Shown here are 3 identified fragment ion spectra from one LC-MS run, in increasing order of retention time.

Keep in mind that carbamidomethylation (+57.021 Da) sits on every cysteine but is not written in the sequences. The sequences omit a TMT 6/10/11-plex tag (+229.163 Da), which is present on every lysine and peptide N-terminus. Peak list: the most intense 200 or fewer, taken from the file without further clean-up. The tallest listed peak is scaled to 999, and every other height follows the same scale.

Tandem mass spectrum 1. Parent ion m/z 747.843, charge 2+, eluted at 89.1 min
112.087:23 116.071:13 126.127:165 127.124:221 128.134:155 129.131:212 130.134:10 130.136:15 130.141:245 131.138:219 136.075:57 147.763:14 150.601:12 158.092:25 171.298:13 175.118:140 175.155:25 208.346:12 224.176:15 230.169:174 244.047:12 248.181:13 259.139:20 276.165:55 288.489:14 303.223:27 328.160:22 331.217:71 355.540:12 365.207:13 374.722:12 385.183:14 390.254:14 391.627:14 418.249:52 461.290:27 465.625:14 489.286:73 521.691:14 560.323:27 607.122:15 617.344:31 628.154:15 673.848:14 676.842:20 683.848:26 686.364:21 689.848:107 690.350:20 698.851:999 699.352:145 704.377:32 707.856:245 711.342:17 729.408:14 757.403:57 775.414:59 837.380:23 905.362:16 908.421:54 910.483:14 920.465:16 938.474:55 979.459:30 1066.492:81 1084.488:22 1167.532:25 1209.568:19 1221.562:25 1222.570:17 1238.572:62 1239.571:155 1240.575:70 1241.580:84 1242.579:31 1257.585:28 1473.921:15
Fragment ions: 175.118 y1 +R, 276.165 y2 +T, 331.217 b1 +T, 418.249 b2 +S, 489.286 b3 +A, 560.323 b4 +A, 617.344 b5 +G, 704.377 b6 +S, 775.414 b7 +A, 938.474 b8 +Y, 158.092 y1-NH3, 259.139 y2-NH3, 837.380 y9-H3PO4, 908.421 y10-H3PO4, 979.459 y11-H3PO4, 1066.492 y12-H3PO4, 686.364 b6-H2O, 757.403 b7-H2O, 920.465 b8-H2O, 303.223 a1, 390.254 a2, 461.290 a3, 910.483 a8, 698.851 p-H3PO4++, 112.087 imm R-NH3, 136.075 imm Y, 230.169 intact tag, 126.127 tag reporter, 127.124 tag reporter, 128.134 tag reporter, 129.131 tag reporter, 130.134 tag reporter, 130.136 tag reporter, 130.141 tag reporter, 131.138 tag reporter, 699.352 p-H3PO4++ iso1
Leading candidate: TSAAGSAYGGS(ph)TR, probability 0.90; or TSAAGS(ph)AYGGSTR, probability 0.10
Modified residues: phosphorylation on S11
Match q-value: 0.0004
From protein: Uncharacterized protein (CHLRE_09g389150v5, A0A2K3DDM6)
Species: Chlamydomonas reinhardtii

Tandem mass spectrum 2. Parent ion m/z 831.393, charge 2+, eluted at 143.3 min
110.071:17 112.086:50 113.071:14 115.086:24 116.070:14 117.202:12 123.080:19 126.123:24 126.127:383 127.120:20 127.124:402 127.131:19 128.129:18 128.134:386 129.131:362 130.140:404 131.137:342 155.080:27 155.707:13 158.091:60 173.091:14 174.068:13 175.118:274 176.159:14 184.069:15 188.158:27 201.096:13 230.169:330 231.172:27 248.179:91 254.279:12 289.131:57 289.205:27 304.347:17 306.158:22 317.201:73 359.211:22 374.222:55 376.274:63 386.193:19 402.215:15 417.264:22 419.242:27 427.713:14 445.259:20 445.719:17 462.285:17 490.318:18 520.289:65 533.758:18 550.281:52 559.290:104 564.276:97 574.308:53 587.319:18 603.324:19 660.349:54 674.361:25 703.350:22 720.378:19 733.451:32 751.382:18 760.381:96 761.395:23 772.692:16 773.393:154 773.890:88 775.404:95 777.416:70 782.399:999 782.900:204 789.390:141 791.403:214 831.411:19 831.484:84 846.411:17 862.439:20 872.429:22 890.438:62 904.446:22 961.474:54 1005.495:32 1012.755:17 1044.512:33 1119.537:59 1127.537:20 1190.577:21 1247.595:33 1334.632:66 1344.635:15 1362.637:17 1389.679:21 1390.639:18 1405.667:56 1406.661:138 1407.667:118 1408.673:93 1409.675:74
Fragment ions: 175.118 y1 +R, 306.158 y2 +M, 419.242 y3 +L, 520.289 y4 +T, 317.201 b1 +S, 374.222 b2 +G, 445.259 b3 +A, 660.349 b5 +NT, 789.390 b6 +E, 890.438 b7 +T, 961.474 b8 +A, 158.091 y1-NH3, 289.131 y2-NH3, 402.215 y3-NH3, 603.324 y5-H3PO4, 674.361 y6-H3PO4, 775.404 y7-H3PO4, 904.446 y8-H3PO4, 1005.495 y9-H3PO4, 1119.537 y10-H3PO4, 1190.577 y11-H3PO4, 1247.595 y12-H3PO4, 872.429 b7-H2O, 1044.512 b9-H3PO4, 1389.679 b12-H3PO4, 289.205 a1, 417.264 a3, 761.395 a6, 862.439 a7, 782.399 p-H3PO4++, 155.080 TA-H2O internal, 173.091 TA internal, 112.086 imm R-NH3, 230.169 intact tag, 126.123 tag reporter, 126.127 tag reporter, 127.120 tag reporter, 127.124 tag reporter, 127.131 tag reporter, 128.129 tag reporter, 128.134 tag reporter, 129.131 tag reporter, 130.140 tag reporter, 131.137 tag reporter, 231.172 intact tag iso1, 782.900 p-H3PO4++ iso1
Leading candidate: SGANTETAT(ph)TLMR, probability 0.98
Modified residues: phosphorylation on T9
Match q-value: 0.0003
From protein: Uncharacterized protein (CHLRE_11g468850v5, A0A2K3D882)
Species: Chlamydomonas reinhardtii

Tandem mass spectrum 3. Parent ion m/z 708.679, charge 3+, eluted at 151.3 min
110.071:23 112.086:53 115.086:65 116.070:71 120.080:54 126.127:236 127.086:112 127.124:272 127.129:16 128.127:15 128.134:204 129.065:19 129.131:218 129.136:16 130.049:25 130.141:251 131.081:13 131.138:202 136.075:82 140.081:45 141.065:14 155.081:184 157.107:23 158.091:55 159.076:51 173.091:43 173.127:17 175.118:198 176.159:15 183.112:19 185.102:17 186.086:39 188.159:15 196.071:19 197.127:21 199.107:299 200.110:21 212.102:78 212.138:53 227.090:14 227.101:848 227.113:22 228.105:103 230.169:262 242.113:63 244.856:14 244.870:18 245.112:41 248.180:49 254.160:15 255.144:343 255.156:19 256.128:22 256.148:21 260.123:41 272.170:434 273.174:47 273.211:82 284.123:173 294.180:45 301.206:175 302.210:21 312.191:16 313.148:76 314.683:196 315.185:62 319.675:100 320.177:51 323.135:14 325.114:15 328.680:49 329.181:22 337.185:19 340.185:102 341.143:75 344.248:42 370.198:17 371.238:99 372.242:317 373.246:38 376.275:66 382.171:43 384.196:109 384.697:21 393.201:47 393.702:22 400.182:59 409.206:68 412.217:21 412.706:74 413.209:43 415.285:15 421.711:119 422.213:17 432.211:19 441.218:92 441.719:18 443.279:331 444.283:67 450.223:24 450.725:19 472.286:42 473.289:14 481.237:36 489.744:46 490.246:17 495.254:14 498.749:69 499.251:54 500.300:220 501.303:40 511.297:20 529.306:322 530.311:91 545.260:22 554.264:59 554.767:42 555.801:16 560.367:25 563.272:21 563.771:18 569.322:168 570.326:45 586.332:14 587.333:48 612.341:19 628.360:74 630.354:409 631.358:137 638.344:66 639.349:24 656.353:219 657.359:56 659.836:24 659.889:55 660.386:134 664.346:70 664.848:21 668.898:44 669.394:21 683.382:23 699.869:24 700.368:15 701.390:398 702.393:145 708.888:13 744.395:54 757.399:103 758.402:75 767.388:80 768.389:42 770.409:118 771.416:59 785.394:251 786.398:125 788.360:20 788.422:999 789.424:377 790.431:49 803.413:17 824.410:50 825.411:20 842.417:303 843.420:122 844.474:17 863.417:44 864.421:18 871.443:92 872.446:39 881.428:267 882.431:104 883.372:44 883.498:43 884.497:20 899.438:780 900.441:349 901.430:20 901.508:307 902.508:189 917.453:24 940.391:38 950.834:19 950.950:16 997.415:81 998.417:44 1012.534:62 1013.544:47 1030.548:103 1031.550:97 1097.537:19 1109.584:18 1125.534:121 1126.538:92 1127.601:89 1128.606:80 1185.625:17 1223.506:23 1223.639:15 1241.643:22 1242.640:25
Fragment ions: 175.118 y1 +R, 272.170 y2 +P, 371.238 y3 +V, 472.286 y4 +T, 529.306 y5 +G, 630.354 y6 +T, 701.390 y7 +A, 788.422 y8 +S, 901.508 y9 +L, 1030.548 y10 +E, 1127.601 y11 +P, 1241.643 y13 +GG, 301.206 b1 +A, 372.242 b2 +A, 443.279 b3 +A, 500.300 b4 +G, 587.333 b5 +S, 883.372 b7 +S(ph)E, 940.391 b8 +G, 997.415 b9 +G, 1223.506 b11 +PE, 157.107 y1-H2O, 158.091 y1-NH3, 254.160 y2-H2O, 255.144 y2-NH3, 511.297 y5-H2O, 612.341 y6-H2O, 683.382 y7-H2O, 770.409 y8-H2O, 883.498 y9-H2O, 1012.534 y10-H2O, 1109.584 y11-H2O, 1223.639 y13-H2O, 863.417 y19-H3PO4++, 569.322 b5-H2O, 656.353 b6-H3PO4, 785.394 b7-H3PO4, 842.417 b8-H3PO4, 899.438 b9-H3PO4, 1125.534 b11-H3PO4, 273.211 a1, 344.248 a2, 415.285 a3, 127.086 GP-CO internal, 129.065 AG internal, 131.081 SA-CO internal, 141.065 SA-H2O internal, 155.081 GP internal, 159.076 SA internal, 173.091 AT internal, 197.127 VP internal, 199.107 PE-CO internal, 212.102 GGP internal, 227.101 PE internal, 242.113 SAT-H2O internal, 260.123 SAT internal, 284.123 GPE internal, 340.185 PEL internal, 341.143 EGGP internal, 112.086 imm R-NH3, 230.169 intact tag, 126.127 tag reporter, 127.124 tag reporter, 127.129 tag reporter, 128.127 tag reporter, 128.134 tag reporter, 129.131 tag reporter, 129.136 tag reporter, 130.141 tag reporter, 131.138 tag reporter, 200.110 PE-CO internal iso1, 228.105 PE internal iso1, 256.148 y2-NH3 iso1, 273.174 y2 iso1, 302.210 b1 iso1, 373.246 b2 iso1, 444.283 b3 iso1, 473.289 y4 iso1, 501.303 b4 iso1, 530.311 y5 iso1, 570.326 b5-H2O iso1, 631.358 y6 iso1, 657.359 b6-H3PO4 iso1, 702.393 y7 iso1, 771.416 y8-H2O iso1, 786.398 b7-H3PO4 iso1, 789.424 y8 iso1, 790.431 y8 iso2, 843.420 b8-H3PO4 iso1, 884.497 y9-H2O iso1, 900.441 b9-H3PO4 iso1, 902.508 y9 iso1, 998.417 b9 iso1, 1013.544 y10-H2O iso1, 1031.550 y10 iso1, 1126.538 b11-H3PO4 iso1, 1128.606 y11 iso1, 1242.640 y13 iso1
Leading candidate: AAAGSS(ph)EGGPELSATGTVPR, probability 0.90; or AAAGS(ph)SEGGPELSATGTVPR, probability 0.10
Modified residues: phosphorylation on S6
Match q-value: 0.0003
From protein: Uncharacterized protein (CHLRE_14g624900v5, A8IUF4)
Species: Chlamydomonas reinhardtii

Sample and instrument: Organism(s): Chlamydomonas reinhardtii. The study asks how the kinase CDKL5 (LF5) is activated by LF2 and how its loss changes cilia in Chlamydomonas. Purified flagella from wild type and lf5 mutant cells, along with CDKL5 mutant and rescued strains, were compared by TMT-labelled proteomics and phosphoproteomics. Each run holds a TMT mix of several strains. Sample details: method: TMT 6-plex, Q Exactive Plus. Digest: trypsin. Frag. method: HCD.